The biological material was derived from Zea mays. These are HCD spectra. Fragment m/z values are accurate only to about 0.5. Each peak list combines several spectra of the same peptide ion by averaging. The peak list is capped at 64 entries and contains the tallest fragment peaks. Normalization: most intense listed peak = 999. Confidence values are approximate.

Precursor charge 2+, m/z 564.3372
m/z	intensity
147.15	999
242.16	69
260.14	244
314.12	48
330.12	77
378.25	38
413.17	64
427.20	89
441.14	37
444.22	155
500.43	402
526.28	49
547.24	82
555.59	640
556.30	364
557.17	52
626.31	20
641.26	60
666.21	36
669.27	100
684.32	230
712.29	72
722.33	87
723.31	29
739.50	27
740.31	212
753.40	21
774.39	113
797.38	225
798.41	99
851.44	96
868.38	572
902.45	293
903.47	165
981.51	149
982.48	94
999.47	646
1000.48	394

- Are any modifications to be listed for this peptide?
  No, none to report.

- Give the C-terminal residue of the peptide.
  That is lysine (K).

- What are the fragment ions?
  {"147.15": "y1 +K", "260.14": "y2 +I", "444.22": "y4 +LA", "902.45": "y8", "999.47": "y9 +P", "500.43": "y9(2+)", "684.32": "b6", "797.38": "b7 +L", "868.38": "b8 +A", "981.51": "b9 +I", "242.16": "y2-H2O", "314.12": "y3-NH3", "427.20": "y4-NH3", "378.25": "y7-H2O(2+)", "666.21": "b6-H2O", "851.44": "b8-NH3", "555.59": "precursor-H2O(2+)", "798.41": "b7 iso1", "903.47": "y8 iso1", "1000.48": "y9 iso1"}

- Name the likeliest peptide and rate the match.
  KPETVELAIK
Probability: 99%

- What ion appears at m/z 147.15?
  At m/z 147.15 the ion is y1, which denotes the last residue (K), charge 1+.

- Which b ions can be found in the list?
  b6, b7, b8 and b9.